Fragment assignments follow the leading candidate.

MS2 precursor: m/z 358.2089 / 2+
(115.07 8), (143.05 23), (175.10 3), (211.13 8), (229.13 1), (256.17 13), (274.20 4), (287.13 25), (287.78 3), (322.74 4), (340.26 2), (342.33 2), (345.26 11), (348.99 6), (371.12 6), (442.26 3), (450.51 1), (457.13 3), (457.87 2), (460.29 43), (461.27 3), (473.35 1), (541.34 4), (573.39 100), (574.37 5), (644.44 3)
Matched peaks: y1 +R 175.10, y2 +V 274.20, y3 +A 345.26, y4 +D 460.29, y5 +L 573.39, y5(2+) 287.13, y6 +A 644.44, y6(2+) 322.74, b2 +AA 143.05, b3 +L 256.17, b4 +D 371.12, b6 +AV 541.34, a2 115.07, y4 isotope 461.27, y5 isotope 574.37
Candidate sequences: {"AALDAVR": "99%"}
Modifications: none; Formula: C30H54N10O10; Error: +1.1 ppm; Backbone bonds with an ion: 6 of 6; Neutral mass: 714.403 Da

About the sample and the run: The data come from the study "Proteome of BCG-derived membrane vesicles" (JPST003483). Sample source (organism): Mycobacterium tuberculosis variant bovis BCG. Recorded for this sample: strain: BCG; material: membrane vesicles; extract: SDS-PAGE in-gel tryptic digest. Protein cleavage by trypsin. MS/MS acquired on LTQ Orbitrap Velos Pro. Fragment masses are of low resolution, good to about 0.5 m/z.